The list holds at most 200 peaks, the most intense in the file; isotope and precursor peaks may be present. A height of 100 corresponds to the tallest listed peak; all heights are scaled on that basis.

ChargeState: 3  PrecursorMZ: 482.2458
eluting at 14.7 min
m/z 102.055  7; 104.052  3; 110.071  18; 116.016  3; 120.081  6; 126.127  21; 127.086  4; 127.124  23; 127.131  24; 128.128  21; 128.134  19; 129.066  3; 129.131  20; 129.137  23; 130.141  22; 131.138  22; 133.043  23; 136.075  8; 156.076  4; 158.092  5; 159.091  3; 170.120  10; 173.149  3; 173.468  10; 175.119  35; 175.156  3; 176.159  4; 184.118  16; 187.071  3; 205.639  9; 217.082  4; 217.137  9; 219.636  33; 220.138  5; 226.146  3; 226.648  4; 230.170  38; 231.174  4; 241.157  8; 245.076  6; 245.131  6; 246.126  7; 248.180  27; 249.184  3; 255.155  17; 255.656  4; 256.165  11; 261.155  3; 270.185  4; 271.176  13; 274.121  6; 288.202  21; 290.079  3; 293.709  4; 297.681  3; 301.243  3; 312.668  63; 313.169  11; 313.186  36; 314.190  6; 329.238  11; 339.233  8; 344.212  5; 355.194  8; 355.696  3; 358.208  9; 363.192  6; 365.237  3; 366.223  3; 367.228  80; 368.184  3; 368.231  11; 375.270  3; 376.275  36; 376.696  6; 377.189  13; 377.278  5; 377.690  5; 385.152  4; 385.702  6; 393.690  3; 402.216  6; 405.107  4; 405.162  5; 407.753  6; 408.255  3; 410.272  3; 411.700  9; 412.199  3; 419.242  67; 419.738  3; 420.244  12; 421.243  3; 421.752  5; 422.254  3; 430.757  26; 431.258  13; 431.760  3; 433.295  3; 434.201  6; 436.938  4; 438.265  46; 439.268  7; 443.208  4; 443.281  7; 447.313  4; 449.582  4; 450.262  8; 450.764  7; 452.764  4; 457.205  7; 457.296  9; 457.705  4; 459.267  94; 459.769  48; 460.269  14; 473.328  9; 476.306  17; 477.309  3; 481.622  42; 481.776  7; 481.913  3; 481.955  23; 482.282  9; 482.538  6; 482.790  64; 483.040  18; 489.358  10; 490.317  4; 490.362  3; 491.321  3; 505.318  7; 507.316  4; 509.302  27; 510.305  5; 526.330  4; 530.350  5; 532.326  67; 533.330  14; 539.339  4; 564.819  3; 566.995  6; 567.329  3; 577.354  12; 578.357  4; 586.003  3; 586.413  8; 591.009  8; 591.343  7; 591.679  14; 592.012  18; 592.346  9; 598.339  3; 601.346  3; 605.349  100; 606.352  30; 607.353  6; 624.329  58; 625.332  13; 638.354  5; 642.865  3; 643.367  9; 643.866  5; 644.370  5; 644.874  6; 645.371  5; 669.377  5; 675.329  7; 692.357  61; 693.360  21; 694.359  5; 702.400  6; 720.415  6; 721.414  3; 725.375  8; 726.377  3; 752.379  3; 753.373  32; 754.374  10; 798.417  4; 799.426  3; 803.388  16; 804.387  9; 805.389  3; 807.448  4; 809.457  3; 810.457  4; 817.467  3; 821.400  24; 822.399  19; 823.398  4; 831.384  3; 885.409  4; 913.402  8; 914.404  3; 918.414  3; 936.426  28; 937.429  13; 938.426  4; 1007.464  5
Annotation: 175.12 y1, 288.20 y2, 419.24 y3, 532.33 y4, 692.36 y5, 821.40 y6, 936.43 y7, 1007.46 y8, 367.23 b1, 184.12 b1(2+), 438.27 b2, 219.64 b2(2+), 509.30 b3, 255.16 b3(2+), 624.33 b4, 312.67 b4(2+), 753.37 b5, 377.19 b5(2+), 913.40 b6, 457.21 b6(2+), 158.09 y1-NH3, 271.18 y2-NH3, 402.22 y3-NH3, 675.33 y5-NH3, 803.39 y6-H2O, 918.41 y7-H2O, 368.18 b5-H2O(2+), 339.23 a1, 410.27 a2, 725.38 a5, 885.41 a6, 187.07 int(AD), 217.08 int(DE-CO), 217.14 int(LM-CO), 245.08 int(DE), 245.13 int(LM), 246.13 int(C(+57.02)L-CO), 274.12 int(C(+57.02)L), 290.08 int(EC(+57.02)), 405.11 int(DEC(+57.02)), 405.16 int(C(+57.02)LM), 102.06 imm(E), 104.05 imm(M), 110.07 imm(H), 133.04 imm(C(cam)), 230.17 cleaved tag, 126.13 reporter, 127.12 reporter, 127.13 reporter, 128.13 reporter, 128.13 reporter, 129.13 reporter, 129.14 reporter, 130.14 reporter, 131.14 reporter, 220.14 b2(2+) M+1, 231.17 cleaved tag M+1, 255.66 b3(2+) M+1, 313.17 b4(2+) M+1, 368.23 b1 M+1, 377.69 b5(2+) M+1, 420.24 y3 M+1, 439.27 b2 M+1, 457.71 b6(2+) M+1, 510.31 b3 M+1, 533.33 y4 M+1, 625.33 b4 M+1, 693.36 y5 M+1, 694.36 y5 M+2, 726.38 a5 M+1, 754.37 b5 M+1, 804.39 y6-H2O M+1, 805.39 y6-H2O M+2, 822.40 y6 M+1, 823.40 y6 M+2, 914.40 b6 M+1, 937.43 y7 M+1, 938.43 y7 M+2
Best candidate: (+229.16)-HAADEC(+57.02)LMLR 0.99
Explained intensity: 53%; Order not fixed by the main ion series: none

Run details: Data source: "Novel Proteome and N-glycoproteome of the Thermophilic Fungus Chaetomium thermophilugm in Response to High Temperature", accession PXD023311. The biological material was derived from Thermochaetoides thermophila. Conditions of this sample: strain: CGMCC 3.17990; material: mycelium; medium: CCM medium; time: 3 days growth; temperature: 30, 50 and 55 °C mixed in one TMT set; fraction: 10. The proteins had been digested by trypsin. Tandem mass spectra were obtained on Q Exactive Plus by means of HCD fragmentation.